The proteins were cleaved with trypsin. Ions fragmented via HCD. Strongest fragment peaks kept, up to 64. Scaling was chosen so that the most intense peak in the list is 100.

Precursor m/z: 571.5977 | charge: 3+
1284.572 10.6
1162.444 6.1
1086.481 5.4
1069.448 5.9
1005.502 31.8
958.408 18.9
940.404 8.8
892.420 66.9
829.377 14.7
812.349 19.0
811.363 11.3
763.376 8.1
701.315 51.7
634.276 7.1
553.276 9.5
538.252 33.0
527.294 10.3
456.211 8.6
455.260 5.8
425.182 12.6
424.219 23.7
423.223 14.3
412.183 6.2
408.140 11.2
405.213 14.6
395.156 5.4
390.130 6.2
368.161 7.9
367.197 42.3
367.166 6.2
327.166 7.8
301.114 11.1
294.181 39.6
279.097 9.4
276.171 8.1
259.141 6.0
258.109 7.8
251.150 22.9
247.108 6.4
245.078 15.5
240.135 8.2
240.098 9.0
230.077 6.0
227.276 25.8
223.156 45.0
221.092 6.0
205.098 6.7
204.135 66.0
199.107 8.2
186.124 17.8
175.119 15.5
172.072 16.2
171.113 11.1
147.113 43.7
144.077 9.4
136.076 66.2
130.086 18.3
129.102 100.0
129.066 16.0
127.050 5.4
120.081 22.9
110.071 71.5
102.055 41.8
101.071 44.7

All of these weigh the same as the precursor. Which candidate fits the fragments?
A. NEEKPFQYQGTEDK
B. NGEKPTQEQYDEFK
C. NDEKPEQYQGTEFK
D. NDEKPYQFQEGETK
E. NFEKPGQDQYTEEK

Candidate B: NGEKPTQEQYDEFK. Per candidate, the matched b and y ions number 1 for A, 11 for B, 4 for C, 2 for D and 1 for E.

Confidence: 99%
Ion assignments: 101.07 -> immonium Q, 102.06 -> immonium E, 120.08 -> immonium F, 129.10 -> y1-H2O, 130.09 -> y1-NH3, 136.08 -> immonium Y, 144.08 -> a2, 147.11 -> y1, 172.07 -> b2, 276.17 -> y2-H2O, 294.18 -> y2, 301.11 -> b3, 327.17 -> int PTQ, 390.13 -> int YDE-H2O, 405.21 -> y3-H2O, 408.14 -> int YDE, 412.18 -> b4-NH3, 423.22 -> y3, 455.26 -> int KPTQ, 456.21 -> int PTQE, 538.25 -> y4, 634.28 -> y10-NH3 2+, 701.32 -> y5, 811.36 -> y6-H2O, 812.35 -> y6-NH3, 829.38 -> y6, 940.40 -> y7-H2O, 958.41 -> y7, 1069.45 -> y8-NH3, 1086.48 -> y8, 1284.57 -> y10